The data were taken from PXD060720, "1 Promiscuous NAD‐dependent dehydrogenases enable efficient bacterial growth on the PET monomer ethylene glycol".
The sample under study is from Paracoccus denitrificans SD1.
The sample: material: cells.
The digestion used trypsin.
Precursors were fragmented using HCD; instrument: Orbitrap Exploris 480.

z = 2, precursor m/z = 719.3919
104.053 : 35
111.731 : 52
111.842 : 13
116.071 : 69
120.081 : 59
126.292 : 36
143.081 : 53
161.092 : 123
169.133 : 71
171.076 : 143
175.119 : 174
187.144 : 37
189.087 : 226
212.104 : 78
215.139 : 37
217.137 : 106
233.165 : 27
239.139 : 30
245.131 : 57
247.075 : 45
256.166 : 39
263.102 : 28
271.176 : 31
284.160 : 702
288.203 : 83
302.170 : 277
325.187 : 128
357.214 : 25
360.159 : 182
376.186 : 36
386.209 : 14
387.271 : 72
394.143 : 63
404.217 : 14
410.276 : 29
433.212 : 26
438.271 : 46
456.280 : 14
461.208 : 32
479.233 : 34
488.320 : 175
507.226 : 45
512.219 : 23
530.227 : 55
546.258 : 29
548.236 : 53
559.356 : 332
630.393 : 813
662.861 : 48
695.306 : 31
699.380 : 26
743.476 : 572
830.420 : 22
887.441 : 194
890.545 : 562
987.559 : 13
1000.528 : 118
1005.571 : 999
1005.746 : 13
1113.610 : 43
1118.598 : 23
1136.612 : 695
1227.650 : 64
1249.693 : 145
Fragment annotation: y_1 175.119, y_2 288.203, y_3 387.271, y_4 488.320, y_5 559.356, y_6 630.393, y_7 743.476, y_8 890.545, y_9 1005.571, y_10 1136.612, y_11 1249.693, b_2 189.087, b_3 302.170, b_4 433.212, b_5 548.236, b_6 695.306, y_2-17 271.176, y_9-18 987.559, y_10-18 1118.598, b_2-18 171.076, b_3-18 284.160, b_5-18 530.227, a_2 161.092, int. AA 143.081, int. TL-28 187.144, int. TL 215.139, int. LM-28 217.137, int. LM 245.131, int. MD 247.075, int. LAA 256.166, int. DF 263.102, int. LAAT 357.214, int. LMD 360.159, int. DFL 376.186, int. MDF 394.143, int. TLMD 461.208, int. LMDF 507.226, immonium M 104.053, immonium F 120.081
ID: STLMDFLAATVLR (0.99)
PTMs: none
Elemental formula: C64H108N16O19S
Precursor mass error: -0.3 ppm
Backbone bonds with an ion: 11 of 12
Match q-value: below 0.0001
Organism: Paracoccus denitrificans
Observed mass: 1436.769 Da
Order not fixed by the main ion series: S1-T2